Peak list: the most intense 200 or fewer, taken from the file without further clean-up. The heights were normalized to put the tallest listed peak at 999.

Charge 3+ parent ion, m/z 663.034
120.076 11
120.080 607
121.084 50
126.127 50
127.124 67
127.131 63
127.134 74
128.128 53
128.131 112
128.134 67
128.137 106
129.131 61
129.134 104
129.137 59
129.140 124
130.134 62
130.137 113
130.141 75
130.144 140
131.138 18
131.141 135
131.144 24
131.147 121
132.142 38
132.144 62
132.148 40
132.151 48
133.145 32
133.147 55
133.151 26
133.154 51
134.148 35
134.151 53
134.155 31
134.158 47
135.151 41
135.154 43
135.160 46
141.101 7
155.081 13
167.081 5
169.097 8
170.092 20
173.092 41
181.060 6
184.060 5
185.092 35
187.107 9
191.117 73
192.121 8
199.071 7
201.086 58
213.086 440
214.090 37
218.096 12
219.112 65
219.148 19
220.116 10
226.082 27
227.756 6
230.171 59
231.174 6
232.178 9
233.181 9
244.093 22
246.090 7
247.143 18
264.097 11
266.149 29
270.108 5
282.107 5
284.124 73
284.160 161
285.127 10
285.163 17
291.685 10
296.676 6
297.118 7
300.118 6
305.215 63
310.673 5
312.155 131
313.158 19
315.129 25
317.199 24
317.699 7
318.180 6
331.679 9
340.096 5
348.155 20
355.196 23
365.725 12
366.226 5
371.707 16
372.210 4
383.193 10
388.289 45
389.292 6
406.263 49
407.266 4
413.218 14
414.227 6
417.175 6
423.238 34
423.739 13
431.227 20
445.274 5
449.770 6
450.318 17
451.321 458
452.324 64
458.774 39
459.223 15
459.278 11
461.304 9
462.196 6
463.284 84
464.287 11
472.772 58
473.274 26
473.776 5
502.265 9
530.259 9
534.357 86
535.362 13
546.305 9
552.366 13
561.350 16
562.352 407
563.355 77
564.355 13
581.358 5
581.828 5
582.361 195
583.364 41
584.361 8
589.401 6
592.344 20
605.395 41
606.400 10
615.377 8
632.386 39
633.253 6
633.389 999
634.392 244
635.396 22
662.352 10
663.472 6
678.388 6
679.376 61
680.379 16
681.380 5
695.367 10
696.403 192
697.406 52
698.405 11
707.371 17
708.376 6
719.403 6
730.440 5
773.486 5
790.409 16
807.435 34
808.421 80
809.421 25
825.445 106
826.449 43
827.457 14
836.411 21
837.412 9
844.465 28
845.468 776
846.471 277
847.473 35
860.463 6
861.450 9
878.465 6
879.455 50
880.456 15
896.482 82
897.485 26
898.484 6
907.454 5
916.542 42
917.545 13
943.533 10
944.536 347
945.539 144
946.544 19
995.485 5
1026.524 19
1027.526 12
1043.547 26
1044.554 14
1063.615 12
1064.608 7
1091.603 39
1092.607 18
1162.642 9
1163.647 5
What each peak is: 451.321 (y1 +K[TMTpro]); 582.361 (y2 +M); 291.685 (y2²⁺); 696.403 (y3 +N); 825.445 (y4 +E); 896.482 (y5 +A); 1043.547 (y6 +F); 406.263 (b1 +[TMTpro]-T); 463.284 (b2 +G); 562.352 (b3 +V); 633.389 (b4 +A); 730.440 (b5 +P); 845.468 (b6 +D); 944.536 (b7 +V); 1091.603 (b8 +F); 1162.642 (b9 +A); 678.388 (y3-H2O); 679.376 (y3-NH3); 807.435 (y4-H2O); 808.421 (y4-NH3); 878.465 (y5-H2O); 879.455 (y5-NH3); 1026.524 (y6-NH3); 445.274 (b2-H2O); 615.377 (b4-H2O); 534.357 (a3); 605.395 (a4); 916.542 (a7); 1063.615 (a8); 141.101 (internal-AP-CO); 169.097 (internal-AP); 173.092 (internal-AE-CO); 185.092 (internal-PD-CO); 191.117 (internal-FA-CO); 201.086 (internal-AE); 213.086 (internal-PD); 218.096 (internal-NM-CO); 219.112 (internal-FA); 219.148 (internal-VF-CO); 226.082 (internal-EN-H2O); 244.093 (internal-EN); 246.090 (internal-NM); 247.143 (internal-VF); 284.124 (internal-APD); 297.118 (internal-AEN-H2O); 312.155 (internal-PDV); 315.129 (internal-AEN); 318.180 (internal-VFA); 348.155 (internal-FAE); 383.193 (internal-VAPD); 459.223 (internal-PDVF); 462.196 (internal-FAEN); 530.259 (internal-PDVFA); 120.080 (immonium F); 305.215 (intact tag); 126.127 (reporter ion); 127.124 (reporter ion); 127.131 (reporter ion); 127.134 (reporter ion); 128.128 (reporter ion); 128.131 (reporter ion); 128.134 (reporter ion); 128.137 (reporter ion); 129.131 (reporter ion); 129.134 (reporter ion); 129.137 (reporter ion); 129.140 (reporter ion); 130.134 (reporter ion); 130.137 (reporter ion); 130.141 (reporter ion); 130.144 (reporter ion); 131.138 (reporter ion); 131.141 (reporter ion); 131.144 (reporter ion); 131.147 (reporter ion); 132.142 (reporter ion); 132.144 (reporter ion); 132.148 (reporter ion); 132.151 (reporter ion); 133.145 (reporter ion); 133.147 (reporter ion); 133.151 (reporter ion); 133.154 (reporter ion); 134.148 (reporter ion); 134.151 (reporter ion); 134.155 (reporter ion); 134.158 (reporter ion); 135.151 (reporter ion); 135.154 (reporter ion); 135.160 (reporter ion); 121.084 (immonium F+i); 192.121 (internal-FA-CO+i); 214.090 (internal-PD+i); 220.116 (internal-FA+i); 285.127 (internal-APD+i); 313.158 (internal-PDV+i); 407.266 (b1+i); 452.324 (y1+i); 464.287 (b2+i); 535.362 (a3+i); 563.355 (b3+i); 564.355 (b3+2i); 583.364 (y2+i); 606.400 (a4+i); 634.392 (b4+i); 635.396 (b4+2i); 680.379 (y3-NH3+i); 681.380 (y3-NH3+2i); 697.406 (y3+i); 698.405 (y3+2i); 809.421 (y4-NH3+i); 826.449 (y4+i); 827.457 (y4+2i); 846.471 (b6+i); 847.473 (b6+2i); 880.456 (y5-NH3+i); 897.485 (y5+i); 898.484 (y5+2i); 917.545 (a7+i); 945.539 (b7+i); 946.544 (b7+2i); 1027.526 (y6-NH3+i); 1044.554 (y6+i); 1092.607 (b8+i); 1163.647 (b9+i)
Likeliest peptide: [TMTpro]-TGVAPDVFAENMK[TMTpro], near certain
PTMs: a TMTpro tag on the N-terminus and a TMTpro tag on K13; Formula: C76[13C]14H145N17[15N]4O26S; Backbone bonds with an ion: 12 of 12; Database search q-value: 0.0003; Protein match: Hydroxymethylglutaryl-CoA synthase, cytoplasmic (HMGCS1, Q01581); Protein's organism: Homo sapiens; Precursor neutral mass: 1986.080 Da; Order not fixed by the main ion series: none

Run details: The sample was taken from Homo sapiens. The proteins underwent trypsin digestion. MS/MS fragmentation: HCD.